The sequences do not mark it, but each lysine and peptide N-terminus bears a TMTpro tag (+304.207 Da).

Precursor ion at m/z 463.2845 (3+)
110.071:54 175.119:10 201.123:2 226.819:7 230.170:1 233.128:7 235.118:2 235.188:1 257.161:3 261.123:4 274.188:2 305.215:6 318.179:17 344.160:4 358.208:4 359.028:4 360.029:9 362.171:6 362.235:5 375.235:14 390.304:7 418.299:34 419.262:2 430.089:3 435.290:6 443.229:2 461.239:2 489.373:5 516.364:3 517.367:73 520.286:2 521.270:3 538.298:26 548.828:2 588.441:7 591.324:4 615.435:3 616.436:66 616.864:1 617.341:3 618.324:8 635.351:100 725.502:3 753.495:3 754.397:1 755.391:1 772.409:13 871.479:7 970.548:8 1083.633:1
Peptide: LVVHPYTVR
Match probability: 0.99
Monoisotopic mass: 1386.8308 Da
Precursor mass error: +0.6 ppm
Backbone bonds with an ion: 8 of 8
Explained peaks:
110.071 54 Imm-H
175.119 10 y1
201.123 2 TV internal
226.819 7 unknown
230.170 1 unknown
233.128 7 PY-28 internal
235.118 2 HP internal
235.188 1 unknown
257.161 3 y2-17
261.123 4 PY internal
274.188 2 y2
305.215 6 cleaved tag
318.179 17 y5^2
344.160 4 PYT-18 internal
358.208 4 y3-17
359.028 4 unknown
360.029 9 unknown
362.171 6 PYT internal
362.235 5 unknown
375.235 14 y3
390.304 7 a1
418.299 34 b1
419.262 2 unknown
430.089 3 unknown
435.290 6 unknown
443.229 2 unknown
461.239 2 PYTV internal
489.373 5 a2
516.364 3 unknown
517.367 73 b2
520.286 2 y4-18
521.270 3 y4-17
538.298 26 y4
548.828 2 b7-18^2
588.441 7 a3
591.324 4 unknown
615.435 3 unknown
616.436 66 b3
616.864 1 unknown
617.341 3 y5-18
618.324 8 y5-17
635.351 100 y5
725.502 3 a4
753.495 3 b4
754.397 1 y6-18
755.391 1 y6-17
772.409 13 y6
871.479 7 y7
970.548 8 y8
1083.633 1 unknown

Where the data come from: Cleavage enzyme: trypsin. Analysis was carried out on Orbitrap Fusion Lumos.